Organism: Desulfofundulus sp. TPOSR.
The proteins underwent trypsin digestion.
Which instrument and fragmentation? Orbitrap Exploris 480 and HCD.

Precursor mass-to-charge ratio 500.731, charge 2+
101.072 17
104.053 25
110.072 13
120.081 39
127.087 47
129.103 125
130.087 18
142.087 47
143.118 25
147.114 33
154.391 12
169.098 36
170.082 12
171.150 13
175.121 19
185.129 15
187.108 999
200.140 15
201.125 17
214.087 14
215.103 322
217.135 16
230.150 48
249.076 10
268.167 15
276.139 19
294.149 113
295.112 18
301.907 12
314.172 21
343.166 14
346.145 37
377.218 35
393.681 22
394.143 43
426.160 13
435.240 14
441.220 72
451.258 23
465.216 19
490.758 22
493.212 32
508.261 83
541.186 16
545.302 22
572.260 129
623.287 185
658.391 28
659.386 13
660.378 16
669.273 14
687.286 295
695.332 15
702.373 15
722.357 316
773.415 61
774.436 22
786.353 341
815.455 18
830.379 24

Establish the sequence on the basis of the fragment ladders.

The precursor ion (m/z 500.731, charge 2+) has a neutral mass of 999.447 Da.

Reading from the C-terminal end, the y series starts at water plus a proton (19.018):
y1 147.114: +128.096 = K
y2 294.149: +147.035 = M(+15.99)
y3 441.220: +147.071 = F
y4 572.260: +131.040 = M
y5 687.286: +115.026 = D
y6 786.353: +99.067 = V
Last y -> MH+ (whole peptide): 214.10 = tentatively D + V, order unknown

From the N-terminus, the b series, with one proton (1.007) as its origin:
b2 215.103: +214.096 = tentatively D + V, order unknown
b3 314.172: +99.069 = V

These singly charged ions give only part of the sequence: [214.096]VDMFM[Oxidation]K.

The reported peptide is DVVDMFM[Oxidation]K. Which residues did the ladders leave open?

- DV: calculated 214.095, observed 214.096
Whole peptide: calculated 999.441 Da, measured 999.447.

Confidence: 0.99
Assignments: 187.108 a2 | 786.353 y6 | 215.103 b2 | 722.357 y6-CH4SO | 687.286 y5 | 623.287 y5-CH4SO | 572.260 y4 | 129.103 y1-H2O | 294.149 y2 | 508.261 y4-CH4SO | 441.220 y3 | 230.150 y2-CH4SO | 394.143 int DMF | 120.081 F immonium | 346.145 int VDM | 377.218 y3-CH4SO | 147.114 y1 | 493.212 int VDMF | 104.053 M immonium | 393.681 y6²⁺ | 314.172 b3 | 276.139 y2-H2O | 295.112 int FM[Oxidation] | 130.087 y1-NH3 | 669.273 y5-H2O